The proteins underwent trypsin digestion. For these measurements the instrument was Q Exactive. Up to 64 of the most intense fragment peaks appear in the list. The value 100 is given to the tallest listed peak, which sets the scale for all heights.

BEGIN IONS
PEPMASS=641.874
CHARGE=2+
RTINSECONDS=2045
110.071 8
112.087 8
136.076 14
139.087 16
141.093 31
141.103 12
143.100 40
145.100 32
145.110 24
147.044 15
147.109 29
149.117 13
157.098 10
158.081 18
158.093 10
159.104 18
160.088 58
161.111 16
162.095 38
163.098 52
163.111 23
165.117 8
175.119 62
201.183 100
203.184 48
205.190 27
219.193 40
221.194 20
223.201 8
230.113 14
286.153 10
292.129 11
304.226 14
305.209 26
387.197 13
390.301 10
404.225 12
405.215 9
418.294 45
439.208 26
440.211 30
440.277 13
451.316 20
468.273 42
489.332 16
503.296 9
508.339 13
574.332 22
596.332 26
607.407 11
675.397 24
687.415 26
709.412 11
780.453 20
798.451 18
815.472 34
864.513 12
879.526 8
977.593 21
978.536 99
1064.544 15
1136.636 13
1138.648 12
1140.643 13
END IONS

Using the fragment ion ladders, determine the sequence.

The precursor, m/z 641.874 with charge state 2+, has neutral mass 1281.733 Da.

Start at 19.018 (water plus a proton) and follow the y series from the C-terminus:
y1 175.119: +156.101 = R
y3 404.225: +229.106 = a gap that may be Q + T (this step gives no order)
y4 503.296: +99.071 = V
y5 574.332: +71.036 = A
y6 687.415: +113.083 = L/I
y7 815.472: +128.057 = Q
MH+ - last y ion: 467.27 = Y with the terminal +304.21

Stepping through the b ions from the N-terminus, beginning from a proton (1.007):
b1 468.273: +467.266 = Y with the terminal +304.21
b2 596.332: +128.059 = Q
b3 709.412: +113.080 = L/I
b4 780.453: +71.041 = A
b5 879.526: +99.073 = V
Interval from the last b ion to the full peptide (MH+ less H2O): 385.20 = a gap, not read here

These singly charged ions give only part of the sequence: [iTRAQ8plex]-YQLAV<gap 229.106>R. L stands for leucine or isoleucine, which have the same mass.

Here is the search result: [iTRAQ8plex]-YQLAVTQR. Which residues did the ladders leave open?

- TQ: calculated 229.106, observed 229.106
Total: 1281.735 Da calculated, 1281.733 Da from the precursor.

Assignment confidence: 0.99
Peak labels:
| m/z | ion |
|---|---|
| 175.119 | y1 |
| 404.225 | y3 |
| 503.296 | y4 |
| 574.332 | y5 |
| 687.415 | y6 |
| 815.472 | y7 |
| 468.273 | b1 |
| 596.332 | b2 |
| 709.412 | b3 |
| 780.453 | b4 |
| 879.526 | b5 |
| 158.093 | y1-17 |
| 286.153 | y2-17 |
| 387.197 | y3-17 |
| 798.451 | y7-17 |
| 440.277 | a1 |
| 112.087 | immonium R-17 |
| 136.076 | immonium Y |